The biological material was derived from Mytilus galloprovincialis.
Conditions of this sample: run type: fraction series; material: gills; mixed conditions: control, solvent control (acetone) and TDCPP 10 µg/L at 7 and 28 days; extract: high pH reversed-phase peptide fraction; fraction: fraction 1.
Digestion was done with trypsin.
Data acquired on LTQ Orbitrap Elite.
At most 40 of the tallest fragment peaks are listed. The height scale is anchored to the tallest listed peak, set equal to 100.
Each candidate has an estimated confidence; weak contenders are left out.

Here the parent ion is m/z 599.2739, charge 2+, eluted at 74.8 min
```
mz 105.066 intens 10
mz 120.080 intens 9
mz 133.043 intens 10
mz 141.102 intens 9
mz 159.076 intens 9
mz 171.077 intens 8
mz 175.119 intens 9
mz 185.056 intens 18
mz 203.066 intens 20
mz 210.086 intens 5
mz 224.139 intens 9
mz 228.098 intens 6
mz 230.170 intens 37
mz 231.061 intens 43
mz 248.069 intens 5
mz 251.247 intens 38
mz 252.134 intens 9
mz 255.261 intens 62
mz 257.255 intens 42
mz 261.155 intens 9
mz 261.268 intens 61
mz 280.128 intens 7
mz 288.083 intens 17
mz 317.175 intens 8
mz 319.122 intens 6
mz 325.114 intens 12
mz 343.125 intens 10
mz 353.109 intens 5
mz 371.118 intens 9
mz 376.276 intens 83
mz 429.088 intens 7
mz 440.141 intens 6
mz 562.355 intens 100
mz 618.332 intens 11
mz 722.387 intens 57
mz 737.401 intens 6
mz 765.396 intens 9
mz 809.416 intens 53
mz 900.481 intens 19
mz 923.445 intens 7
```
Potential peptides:
1) DDGTSC(+57.02)WK(+229.16) (99%)
Mods: carbamidomethylation on C6 and a TMT 6/10/11-plex tag on K8
Molecular formula: C47[13C]4H77N12[15N]O18S
Mass error: -0.2 ppm
Cleavages seen: 6 of 7
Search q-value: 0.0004
Neutral mass: 1196.533 Da
Order taken from the database: none
Fragment ions: 133.043 immonium C(cam); 159.076 int. GT; 203.066 a2; 230.170 tag ion; 231.061 b2; 248.069 int. SC(+57.02); 288.083 b3; 371.118 b4-H2O; 376.276 y1; 562.355 y2; 722.387 y3; 809.416 y4